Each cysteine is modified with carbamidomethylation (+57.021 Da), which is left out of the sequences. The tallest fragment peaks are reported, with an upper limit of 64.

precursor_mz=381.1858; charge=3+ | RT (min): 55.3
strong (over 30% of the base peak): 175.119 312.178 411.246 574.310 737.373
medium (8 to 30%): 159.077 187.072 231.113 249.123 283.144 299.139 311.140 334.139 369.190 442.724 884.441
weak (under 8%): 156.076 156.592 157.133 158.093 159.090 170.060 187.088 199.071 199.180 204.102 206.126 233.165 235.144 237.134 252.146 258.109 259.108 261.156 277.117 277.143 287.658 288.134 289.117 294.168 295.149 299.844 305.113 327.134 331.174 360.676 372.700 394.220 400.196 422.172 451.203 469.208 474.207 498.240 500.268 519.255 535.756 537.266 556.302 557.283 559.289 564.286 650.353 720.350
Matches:
- AGEFYYVHR 99%
Modified residues: none | Formula: C54H72N14O14 | Calculated mass: 1140.5352 Da | Intensity explained: 84% | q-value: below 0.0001 | Protein's organism: Aquifex aeolicus
Fragment ions: 574.310 is y4 | 737.373 is y5 | 411.246 is y3 | 175.119 is y1 | 312.178 is y2 | 283.144 is int FY-CO | 884.441 is y6 | 187.072 is int GE | 249.123 is int EF-CO | 369.190 is y5(2+) | 159.077 is int GE-CO | 334.139 is int GEF | 299.139 is int YY-CO | 442.724 is y6(2+) | 311.140 is int FY | 295.149 is y2-NH3 | 287.658 is y4(2+) | 498.240 is y7-H2O(2+) | 277.117 is int EF | 258.109 is b3 | 557.283 is y4-NH3 | 720.350 is y5-NH3 | 535.756 is y8(2+) | 327.134 is int YY | 259.108 is int EF-H2O | 206.126 is y3(2+) | 400.196 is int YVH | 237.134 is int VH | 156.592 is y2(2+) | 394.220 is y3-NH3 | 158.093 is y1-NH3 | 294.168 is y2-H2O | 556.302 is y4-H2O | 360.676 is y5-NH3(2+)

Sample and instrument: The sample material stems from Aquifex aeolicus. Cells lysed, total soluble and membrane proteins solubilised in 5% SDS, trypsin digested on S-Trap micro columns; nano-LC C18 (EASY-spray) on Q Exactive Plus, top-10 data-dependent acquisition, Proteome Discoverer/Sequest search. Conditions of this sample: strain: VF5; material: cells; medium: SME mineral medium with thiosulfate under H2/CO2; time: late exponential phase; extract: total protein extract (5% SDS), S-Trap digestion. The digest was prepared with trypsin. Fragmented by HCD.